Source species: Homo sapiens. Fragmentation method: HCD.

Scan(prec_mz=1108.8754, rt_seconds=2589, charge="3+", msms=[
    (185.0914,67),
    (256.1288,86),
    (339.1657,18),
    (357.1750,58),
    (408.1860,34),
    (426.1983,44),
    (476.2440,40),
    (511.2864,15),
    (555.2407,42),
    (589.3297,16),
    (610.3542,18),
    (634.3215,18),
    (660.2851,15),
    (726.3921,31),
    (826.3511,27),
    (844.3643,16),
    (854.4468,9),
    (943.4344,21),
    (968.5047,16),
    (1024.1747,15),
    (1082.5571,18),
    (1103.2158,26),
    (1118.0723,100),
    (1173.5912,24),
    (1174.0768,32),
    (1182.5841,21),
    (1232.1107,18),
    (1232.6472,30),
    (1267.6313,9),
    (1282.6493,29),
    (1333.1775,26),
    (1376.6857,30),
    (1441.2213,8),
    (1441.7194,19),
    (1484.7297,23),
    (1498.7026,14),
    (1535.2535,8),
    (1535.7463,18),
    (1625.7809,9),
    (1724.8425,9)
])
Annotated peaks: 476.2440 y4, 589.3297 y5, 726.3921 y6, 854.4468 y7, 1082.5571 y9, 1267.6313 y11, 634.3215 y11^2, 1625.7809 y15, 1724.8425 y16, 1118.0723 y21^2, 1182.5841 y22^2, 1232.1107 y23^2, 1282.6493 y24^2, 1333.1775 y25^2, 1376.6857 y26^2, 1441.2213 y27^2, 1484.7297 y28^2, 1535.2535 y29^2, 185.0914 b2, 256.1288 b3, 357.1750 b4, 660.2851 b7, 1173.5912 y22-H2O^2, 1174.0768 y22-NH3^2, 339.1657 b4-H2O, 426.1983 b5-H2O, 555.2407 b6-H2O, 844.3643 b9-H2O, 943.4344 b10-H2O, 1103.2158 prec-NH3^3, 511.2864 internal PGKLD, 610.3542 internal PGKLDV, 1441.7194 y27^2 13C, 1535.7463 y29^2 13C
Possible sequences:
1. (+42.01)-AAATSESTTVEPGKLDVGATEGQDLQHISNQK | firm, 99%
Modifications: acetylation on the N-terminus
Chemical formula: C138H226N40O55
Mass error: -2.2 ppm
Bond coverage: 18 of 31
Species: Homo sapiens
Measured neutral mass: 3323.604 Da